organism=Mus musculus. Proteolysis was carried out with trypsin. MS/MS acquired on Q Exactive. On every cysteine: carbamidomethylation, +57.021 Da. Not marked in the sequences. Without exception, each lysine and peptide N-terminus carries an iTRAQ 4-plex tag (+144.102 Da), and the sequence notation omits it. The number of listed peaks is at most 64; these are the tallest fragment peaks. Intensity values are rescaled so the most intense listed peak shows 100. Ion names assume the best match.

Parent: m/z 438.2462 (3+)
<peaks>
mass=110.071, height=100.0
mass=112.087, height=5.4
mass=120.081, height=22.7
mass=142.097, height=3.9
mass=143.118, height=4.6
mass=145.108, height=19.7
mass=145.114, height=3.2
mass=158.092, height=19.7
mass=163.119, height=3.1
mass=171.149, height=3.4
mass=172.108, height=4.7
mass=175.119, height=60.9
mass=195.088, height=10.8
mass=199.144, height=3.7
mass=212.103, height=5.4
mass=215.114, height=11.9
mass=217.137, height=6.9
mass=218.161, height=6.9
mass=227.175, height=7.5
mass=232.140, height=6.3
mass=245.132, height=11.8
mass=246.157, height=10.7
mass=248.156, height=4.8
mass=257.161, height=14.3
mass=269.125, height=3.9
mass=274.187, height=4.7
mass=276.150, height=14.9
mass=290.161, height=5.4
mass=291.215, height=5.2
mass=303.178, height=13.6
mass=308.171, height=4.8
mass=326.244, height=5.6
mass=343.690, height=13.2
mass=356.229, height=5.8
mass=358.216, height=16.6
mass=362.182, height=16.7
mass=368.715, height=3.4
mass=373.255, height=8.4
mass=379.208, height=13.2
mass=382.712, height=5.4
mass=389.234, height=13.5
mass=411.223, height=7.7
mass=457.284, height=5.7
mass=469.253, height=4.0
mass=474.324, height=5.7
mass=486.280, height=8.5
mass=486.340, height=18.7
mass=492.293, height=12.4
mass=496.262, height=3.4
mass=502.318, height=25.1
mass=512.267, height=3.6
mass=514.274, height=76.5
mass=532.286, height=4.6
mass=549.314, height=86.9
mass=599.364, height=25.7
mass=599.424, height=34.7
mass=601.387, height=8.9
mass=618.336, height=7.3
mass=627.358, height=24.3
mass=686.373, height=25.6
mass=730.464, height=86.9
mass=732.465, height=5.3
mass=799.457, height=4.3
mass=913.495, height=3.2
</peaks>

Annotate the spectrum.
y1 (175.119), y2 (232.140), y3 (379.208), y4 (492.293), y5 (549.314), y6 (686.373), y6++ (343.690), y7 (799.457), y8 (913.495), b1 (246.157), b2 (303.178), b4 (514.274), b5 (627.358), b6++ (382.712), b7++ (411.223), y1-NH3 (158.092), y2-NH3 (215.114), y3-NH3 (362.182), y5-NH3 (532.286), b4-H2O (496.262), a1 (218.161), a4 (486.280), a5 (599.364), internal HG (195.088), internal PN (212.103), internal GPN (269.125), internal LHG (308.171), immonium H (110.071), immonium R-NH3 (112.087), immonium F (120.081), tag ion (145.108)

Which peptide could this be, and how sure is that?
TGPNLHGLFGR
Conf.: almost certain, 99%
Also possible: none found